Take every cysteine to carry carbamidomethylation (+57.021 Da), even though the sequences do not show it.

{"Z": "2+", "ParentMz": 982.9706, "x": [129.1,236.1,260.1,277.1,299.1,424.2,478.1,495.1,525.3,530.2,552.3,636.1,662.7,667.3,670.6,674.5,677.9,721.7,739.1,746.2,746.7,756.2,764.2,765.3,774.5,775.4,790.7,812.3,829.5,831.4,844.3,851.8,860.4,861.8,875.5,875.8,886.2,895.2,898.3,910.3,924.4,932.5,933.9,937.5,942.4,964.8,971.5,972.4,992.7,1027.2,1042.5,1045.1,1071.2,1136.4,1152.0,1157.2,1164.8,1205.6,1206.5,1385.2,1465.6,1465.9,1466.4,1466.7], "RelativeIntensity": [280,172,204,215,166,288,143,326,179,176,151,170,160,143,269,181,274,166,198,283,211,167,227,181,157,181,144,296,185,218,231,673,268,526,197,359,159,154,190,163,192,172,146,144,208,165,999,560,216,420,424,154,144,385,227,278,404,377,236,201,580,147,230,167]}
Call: [-17.0265]-QEMKPYYAPVGGMIQNR
P(correct): 0.90
Chemical formula: C87H133N23O25S2; Theoretical neutral mass: 1963.9284 Da; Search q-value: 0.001; Protein's organism: Trichodesmium erythraeum; Neutral mass: 1963.927 Da
Annotated peaks: 530.2 is y4; 775.4 is y7; 895.2 is a7; 971.5 is y9; 972.4 is y9+i; 1042.5 is y10; 1205.6 is y11; 1206.5 is y11+i; 1465.6 is y13

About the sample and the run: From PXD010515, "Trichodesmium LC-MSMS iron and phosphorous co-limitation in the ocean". In terms of species, the sample is from Trichodesmium erythraeum IMS101. Experimental condition: strain: IMS101. Enzyme: trypsin. The mass spectrometer was Orbitrap Fusion. Fragment masses are of low resolution, good to about 0.5 m/z.